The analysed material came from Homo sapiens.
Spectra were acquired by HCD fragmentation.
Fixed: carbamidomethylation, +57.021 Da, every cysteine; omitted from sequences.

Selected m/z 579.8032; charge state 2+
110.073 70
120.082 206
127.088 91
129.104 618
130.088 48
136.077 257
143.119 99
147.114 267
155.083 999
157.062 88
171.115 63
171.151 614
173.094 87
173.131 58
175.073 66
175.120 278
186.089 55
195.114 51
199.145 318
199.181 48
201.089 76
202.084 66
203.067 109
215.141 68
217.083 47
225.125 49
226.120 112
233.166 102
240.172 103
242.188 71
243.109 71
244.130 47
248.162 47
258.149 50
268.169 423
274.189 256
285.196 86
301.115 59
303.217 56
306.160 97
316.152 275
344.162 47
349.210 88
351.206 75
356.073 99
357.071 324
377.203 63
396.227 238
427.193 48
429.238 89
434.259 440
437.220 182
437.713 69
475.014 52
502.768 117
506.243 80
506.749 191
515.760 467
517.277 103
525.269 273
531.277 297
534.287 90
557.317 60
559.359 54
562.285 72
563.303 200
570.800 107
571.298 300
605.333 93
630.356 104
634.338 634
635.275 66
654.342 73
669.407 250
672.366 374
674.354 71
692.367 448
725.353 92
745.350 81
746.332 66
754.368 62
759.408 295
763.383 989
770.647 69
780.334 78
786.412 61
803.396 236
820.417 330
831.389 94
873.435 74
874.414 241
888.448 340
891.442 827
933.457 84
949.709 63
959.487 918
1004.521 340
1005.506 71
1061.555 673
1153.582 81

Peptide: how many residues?
10 residues long.

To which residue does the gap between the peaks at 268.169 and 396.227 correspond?
The gap is 128.058, which matches glutamine (Q), residue mass 128.059.

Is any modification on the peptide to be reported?
None to report.

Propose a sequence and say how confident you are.
PGLQEAEMRK [0.99]

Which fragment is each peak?
* 127.088 = a2
* 129.104 = y1-18
* 130.088 = y1-17
* 143.119 = int GL-28
* 147.114 = y1
* 155.083 = b2
* 171.115 = int GL
* 173.094 = int EA-28
* 201.089 = int EA
* 240.172 = a3
* 268.169 = b3
* 303.217 = y2
* 396.227 = b4
* 434.259 = y3
* 437.220 = y7-18^2
* 437.713 = y7-17^2
* 502.768 = y8^2
* 506.749 = b9^2
* 525.269 = b5
* 531.277 = y9^2
* 563.303 = y4
* 570.800 = precursor-18^2
* 571.298 = precursor-17^2
* 634.338 = y5
* 725.353 = b7
* 763.383 = y6
* 873.435 = y7-18
* 874.414 = y7-17
* 891.442 = y7
* 1004.521 = y8
* 1061.555 = y9

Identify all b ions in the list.
b2, b3, b4, b5, b7 and b9.

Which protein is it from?
Polycomb group RING finger protein 3 (PCGF3, Q3KNV8), residues 83 to 92.